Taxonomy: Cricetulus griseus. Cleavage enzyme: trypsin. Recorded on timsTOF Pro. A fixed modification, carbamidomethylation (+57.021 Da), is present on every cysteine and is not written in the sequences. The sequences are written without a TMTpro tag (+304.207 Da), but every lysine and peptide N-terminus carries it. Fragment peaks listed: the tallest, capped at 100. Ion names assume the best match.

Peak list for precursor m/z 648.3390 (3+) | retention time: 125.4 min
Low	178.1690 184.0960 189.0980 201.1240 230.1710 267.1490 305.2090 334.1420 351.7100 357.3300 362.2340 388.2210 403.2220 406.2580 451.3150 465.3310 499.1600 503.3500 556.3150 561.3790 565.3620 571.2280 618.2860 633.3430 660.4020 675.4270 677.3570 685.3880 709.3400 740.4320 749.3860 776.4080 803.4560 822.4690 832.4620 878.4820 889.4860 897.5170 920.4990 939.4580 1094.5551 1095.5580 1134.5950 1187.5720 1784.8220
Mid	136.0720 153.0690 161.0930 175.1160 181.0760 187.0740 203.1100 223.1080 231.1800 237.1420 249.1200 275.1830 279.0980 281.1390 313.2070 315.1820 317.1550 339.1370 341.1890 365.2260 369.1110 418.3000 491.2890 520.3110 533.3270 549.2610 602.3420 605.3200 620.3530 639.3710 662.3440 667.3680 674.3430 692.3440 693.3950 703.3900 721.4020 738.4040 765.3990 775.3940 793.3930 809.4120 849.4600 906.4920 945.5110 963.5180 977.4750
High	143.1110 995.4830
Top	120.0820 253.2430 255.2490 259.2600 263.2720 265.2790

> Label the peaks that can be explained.
m/z 120.0820: imm F
m/z 995.4830: y9
m/z 620.3530: b3
m/z 549.2610: y5
m/z 703.3900: b4-H2O
m/z 849.4600: b5
m/z 721.4020: b4
m/z 809.4120: y7
m/z 175.1160: y1
m/z 418.3000: b1
m/z 533.3270: b2
m/z 662.3440: y6
m/z 977.4750: y9-H2O
m/z 602.3420: b3-H2O
m/z 1095.5580: y10 M+1
m/z 1094.5551: y10
m/z 1134.5950: b8

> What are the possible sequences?
LDSTQVGEFLGESTR [99%]

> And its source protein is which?
ADP ribosylation factor guanine nucleotide exchange factor 2 (Arfgef2, A0A8C2MHG9), residues 695 to 709; it is shared, with other genes numbering 1.